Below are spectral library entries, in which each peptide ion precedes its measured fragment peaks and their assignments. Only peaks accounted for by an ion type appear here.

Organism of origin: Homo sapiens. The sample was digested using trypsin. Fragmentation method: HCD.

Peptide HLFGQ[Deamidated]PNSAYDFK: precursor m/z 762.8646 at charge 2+
212.103 6.3 int. PN
223.155 70.7 a2
251.150 100.0 b2
294.181 31.5 y2
299.136 4.9 int. PNS
380.207 32.4 b3-H2O
398.220 4.2 b3
409.208 3.7 y3
572.273 6.2 y4
584.285 15.1 b5
648.261 8.2 int. PNSAYD
730.339 7.6 y6
753.849 7.0 prec-H2O²⁺
941.435 54.2 y8
1127.493 30.5 y10
1231.534 22.6 b11
1274.571 85.8 y11
Confidence in the match: confident, 99%

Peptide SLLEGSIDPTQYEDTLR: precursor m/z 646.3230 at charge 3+
136.076 32.3 immonium Y
173.129 72.4 a2
175.120 19.8 y1
183.113 10.8 b2-H2O
187.145 8.7 int. TL-CO
201.124 78.6 b2
215.140 20.3 int. TL
229.118 16.7 int. ID
243.134 22.9 int. LE
288.204 38.8 y2
309.157 11.4 int. PTQ-H2O
314.207 19.2 b3
327.168 10.1 int. PTQ
373.171 10.0 int. GSID
389.251 21.3 y3
453.719 11.4 y7-H2O²⁺
504.283 27.0 y4
553.268 13.8 y9-NH3²⁺
561.778 21.8 y9²⁺
633.322 50.7 y5
796.387 100.0 y6
815.419 14.7 b8
906.431 10.1 y7-H2O
907.421 18.1 y7-NH3
924.445 39.1 y7
1025.490 13.6 y8
1104.540 18.6 y9-H2O
1122.545 38.2 y9
1237.575 11.4 y10
Confidence in the match: confident, 99%

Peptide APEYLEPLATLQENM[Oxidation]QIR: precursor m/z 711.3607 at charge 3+
141.103 9.8 a2
169.097 9.3 b2
175.119 40.6 y1
187.145 24.8 int. TL-CO
215.140 11.1 int. TL
227.103 14.4 int. PE
242.150 12.1 int. LQ
258.109 7.8 int. QE
282.182 9.3 int. PLA
288.203 23.2 y2
298.141 13.8 b3
390.168 18.4 int. PEY
416.262 25.9 y3
433.209 8.8 a4
458.721 11.5 y7-H2O²⁺
461.205 12.4 b4
503.253 12.3 int. PEYL
546.295 10.6 a5
563.299 10.1 y4
574.289 20.8 b5
613.344 19.4 y5-CH4SO
632.295 33.1 int. PEYLE
675.334 8.9 a6
677.341 31.7 y5
685.324 9.0 b6-H2O
703.331 100.0 b6
742.388 35.1 y6-CH4SO
771.392 7.9 y13-NH3²⁺
800.383 21.1 b7
806.384 66.6 y6
870.445 48.1 y7-CH4SO
913.468 51.2 b8
917.419 21.8 y7-NH3
934.443 76.9 y7
983.529 10.0 y8-CH4SO
984.509 55.3 b9
1047.524 12.3 y8
1067.542 61.4 b10-H2O
1085.557 40.0 b10
1148.569 9.1 y9
Confidence in the match: probable, 95%